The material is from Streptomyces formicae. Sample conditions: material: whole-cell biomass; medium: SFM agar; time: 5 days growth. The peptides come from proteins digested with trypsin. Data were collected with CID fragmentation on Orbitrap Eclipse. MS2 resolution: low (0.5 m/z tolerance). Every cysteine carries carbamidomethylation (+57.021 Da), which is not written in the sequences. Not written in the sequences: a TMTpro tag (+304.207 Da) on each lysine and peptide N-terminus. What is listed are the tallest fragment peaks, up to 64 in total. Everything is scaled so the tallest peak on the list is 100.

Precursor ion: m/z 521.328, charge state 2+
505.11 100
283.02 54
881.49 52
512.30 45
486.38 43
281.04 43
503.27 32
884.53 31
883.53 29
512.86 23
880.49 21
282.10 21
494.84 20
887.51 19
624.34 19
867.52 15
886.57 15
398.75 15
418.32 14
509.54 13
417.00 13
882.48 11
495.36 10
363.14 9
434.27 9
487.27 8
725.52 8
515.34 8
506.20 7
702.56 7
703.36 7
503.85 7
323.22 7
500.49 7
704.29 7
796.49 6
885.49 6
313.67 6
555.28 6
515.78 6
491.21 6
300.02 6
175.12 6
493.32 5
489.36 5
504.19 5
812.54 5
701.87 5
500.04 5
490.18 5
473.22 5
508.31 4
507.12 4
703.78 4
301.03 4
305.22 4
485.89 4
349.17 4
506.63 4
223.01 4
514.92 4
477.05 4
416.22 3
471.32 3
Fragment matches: 175.12 -> y1; 398.75 -> b5(2+); 416.22 -> y4; 418.32 -> b1; 434.27 -> b6(2+); 512.30 -> precursor-18(2+); 555.28 -> b2; 624.34 -> y6; 725.52 -> b4; 796.49 -> b5; 867.52 -> b6
Ranked matches: {"LHAVAAR": "65%", "IHAVAAR": "30%"}
Neutral mass: 1040.641 Da